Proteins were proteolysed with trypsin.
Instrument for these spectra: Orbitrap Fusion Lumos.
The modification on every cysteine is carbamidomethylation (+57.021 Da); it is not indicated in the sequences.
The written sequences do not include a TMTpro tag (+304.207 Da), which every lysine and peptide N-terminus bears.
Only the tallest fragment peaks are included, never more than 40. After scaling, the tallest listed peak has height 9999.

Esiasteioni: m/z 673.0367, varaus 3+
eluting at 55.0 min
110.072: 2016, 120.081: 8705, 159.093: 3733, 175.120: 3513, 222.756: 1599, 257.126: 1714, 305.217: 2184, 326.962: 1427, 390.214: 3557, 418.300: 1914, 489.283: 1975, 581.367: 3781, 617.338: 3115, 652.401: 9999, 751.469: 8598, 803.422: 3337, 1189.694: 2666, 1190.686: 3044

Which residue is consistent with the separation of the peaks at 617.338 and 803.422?
The gap comes to 186.084. The residue that fits is tryptophan (W), residue mass 186.079.

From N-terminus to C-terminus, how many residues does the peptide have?
Length: 15 residues.

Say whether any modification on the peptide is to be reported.
No, none to report.

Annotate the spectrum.
652.401: b3+
120.081: imm F
751.469: b4+
581.367: b2+
159.093: imm W
390.214: y4+
175.120: y1+
803.422: y7+
617.338: y6+
305.217: whole tag
489.283: y5+
418.300: b1+

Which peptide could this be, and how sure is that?
- IYAVFTSQWQVGGTR, 99%

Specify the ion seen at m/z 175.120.
The ion at m/z 175.120 is y1+, corresponding to the last residue (R), charge 1+.